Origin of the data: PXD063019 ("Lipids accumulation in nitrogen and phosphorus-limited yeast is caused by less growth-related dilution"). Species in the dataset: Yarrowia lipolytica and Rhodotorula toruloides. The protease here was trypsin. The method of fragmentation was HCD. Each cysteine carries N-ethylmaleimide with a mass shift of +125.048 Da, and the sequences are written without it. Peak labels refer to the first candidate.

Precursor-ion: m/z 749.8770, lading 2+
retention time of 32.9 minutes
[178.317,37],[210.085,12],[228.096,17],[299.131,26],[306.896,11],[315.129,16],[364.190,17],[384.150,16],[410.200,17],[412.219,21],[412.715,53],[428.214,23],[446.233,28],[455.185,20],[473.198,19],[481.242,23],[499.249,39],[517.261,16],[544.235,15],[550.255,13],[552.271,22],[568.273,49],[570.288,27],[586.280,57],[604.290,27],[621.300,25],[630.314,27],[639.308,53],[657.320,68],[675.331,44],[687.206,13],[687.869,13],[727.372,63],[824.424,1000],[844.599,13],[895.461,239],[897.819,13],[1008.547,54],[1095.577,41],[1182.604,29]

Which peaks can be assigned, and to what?
mz,ion
824.424,y8
895.461,y9
657.320,b8-H2O
727.372,y7
586.280,b7-H2O
1008.547,y10
412.715,y8^2+
675.331,b8
1095.577,y11
1182.604,y12
446.233,y4
604.290,b7
630.314,y6
299.131,b4-H2O
473.198,b6-H2O
228.096,b3-H2O

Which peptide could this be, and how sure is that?
ASSASSLAPPPSPSSR (99%)

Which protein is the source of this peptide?
BY PROTMAP: gi|342320869|gb|EGU12807.1| Proteophosphoglycan ppg4 [Rhodotorula glutinis ATCC 204091] (FGENESH: predicted gene_5.139, A0A0K3CCU6, Rhodotorula toruloides), residues 367 to 382; it is shared, with other genes numbering 2.

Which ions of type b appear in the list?
b7 and b8.